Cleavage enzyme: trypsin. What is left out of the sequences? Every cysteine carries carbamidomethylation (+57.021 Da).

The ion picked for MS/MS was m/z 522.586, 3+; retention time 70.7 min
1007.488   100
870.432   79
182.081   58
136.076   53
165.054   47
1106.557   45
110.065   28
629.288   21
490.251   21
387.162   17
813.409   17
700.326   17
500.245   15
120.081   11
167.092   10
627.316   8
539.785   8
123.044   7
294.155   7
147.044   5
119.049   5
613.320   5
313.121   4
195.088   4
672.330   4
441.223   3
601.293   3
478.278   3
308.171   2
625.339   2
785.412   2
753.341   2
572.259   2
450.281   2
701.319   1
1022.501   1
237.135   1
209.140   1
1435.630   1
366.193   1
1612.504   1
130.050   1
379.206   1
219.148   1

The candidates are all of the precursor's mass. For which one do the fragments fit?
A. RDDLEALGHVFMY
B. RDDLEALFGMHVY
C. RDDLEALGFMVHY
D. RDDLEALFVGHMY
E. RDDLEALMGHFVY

A. Count of matched b and y ions: 12 for A, 7 for B, 8 for C, 9 for D and 7 for E.

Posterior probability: 99%
Annotation:
  120.081 immonium F
  136.076 immonium Y
  167.092 internal GH-CO
  182.081 y(1)
  195.088 internal GH
  209.140 internal HV-CO
  237.135 internal HV
  294.155 internal GHV
  308.171 internal LGH
  313.121 y(2)
  379.206 internal ALGH
  387.162 b(3)
  441.223 internal GHVF
  500.245 b(4)
  601.293 a(5)
  627.316 b(11)++
  629.288 b(5)
  672.330 a(6)
  700.326 b(6)
  753.341 y(6)
  785.412 a(7)
  813.409 b(7)
  870.432 b(8)
  1007.488 b(9)
  1106.557 b(10)